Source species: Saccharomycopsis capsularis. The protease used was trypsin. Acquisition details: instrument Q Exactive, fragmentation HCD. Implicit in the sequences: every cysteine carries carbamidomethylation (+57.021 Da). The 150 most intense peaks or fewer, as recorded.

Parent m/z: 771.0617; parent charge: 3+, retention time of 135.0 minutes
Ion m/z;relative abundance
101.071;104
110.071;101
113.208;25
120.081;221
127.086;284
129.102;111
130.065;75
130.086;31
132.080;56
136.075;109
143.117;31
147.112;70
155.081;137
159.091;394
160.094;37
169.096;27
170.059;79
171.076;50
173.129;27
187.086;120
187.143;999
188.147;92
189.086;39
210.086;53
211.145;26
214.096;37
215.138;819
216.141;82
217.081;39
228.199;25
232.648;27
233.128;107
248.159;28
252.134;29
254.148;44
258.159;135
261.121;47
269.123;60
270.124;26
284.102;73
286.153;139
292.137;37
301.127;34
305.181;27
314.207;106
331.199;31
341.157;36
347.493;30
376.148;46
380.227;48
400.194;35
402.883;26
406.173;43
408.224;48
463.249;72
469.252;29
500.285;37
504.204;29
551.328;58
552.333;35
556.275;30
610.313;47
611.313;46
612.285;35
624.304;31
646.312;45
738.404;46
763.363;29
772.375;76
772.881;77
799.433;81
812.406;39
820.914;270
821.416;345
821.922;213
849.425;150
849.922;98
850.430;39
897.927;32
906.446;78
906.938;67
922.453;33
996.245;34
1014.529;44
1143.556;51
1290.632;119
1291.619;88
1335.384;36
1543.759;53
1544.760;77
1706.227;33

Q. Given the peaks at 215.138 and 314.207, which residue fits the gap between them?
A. Observed 99.069, residue mass 99.068, matched to valine (V).

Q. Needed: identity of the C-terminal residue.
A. Lysine, i.e. K.

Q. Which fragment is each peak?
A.
| m/z | ion |
|---|---|
| 187.143 | a2 |
| 215.138 | b2 |
| 159.091 | imm. W |
| 821.416 | y15^2+ 13C |
| 127.086 | GP-CO internal |
| 820.914 | y15^2+ |
| 120.081 | imm. F |
| 821.922 | y15^2+ 13C2 |
| 849.425 | y16^2+ |
| 286.153 | VW internal |
| 155.081 | GP internal |
| 258.159 | VW-CO internal |
| 1290.632 | y11 |
| 129.102 | y1-H2O |
| 314.207 | b3 |
| 849.922 | y16^2+ 13C |
| 188.147 | a2 13C |
| 216.141 | b2 13C |
| 906.446 | y17^2+ |
| 1544.760 | y14 13C |
| 463.249 | y5 |
| 147.112 | y1 |
| 269.123 | NGP internal |
| 1543.759 | y14 |
| 1143.556 | y10 |
| 610.313 | y6 |
| 738.404 | y7 |
| 1014.529 | y9 |
| 254.148 | PGV internal |
| 850.430 | y16^2+ 13C2 |
| 812.406 | y15-NH3^2+ |
| 500.285 | b4 |
| 160.094 | imm. W 13C |
| 400.194 | VWN internal |
| 301.127 | WN internal |
| 897.927 | y17-NH3^2+ |
| 130.086 | y1-NH3 |
| 252.134 | GPP internal |
| 248.159 | y2 |
| 305.181 | y3 |
| 270.124 | NGP internal 13C |

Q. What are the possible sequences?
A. TIVWNGPPGVFEFEKFSAGTK, very high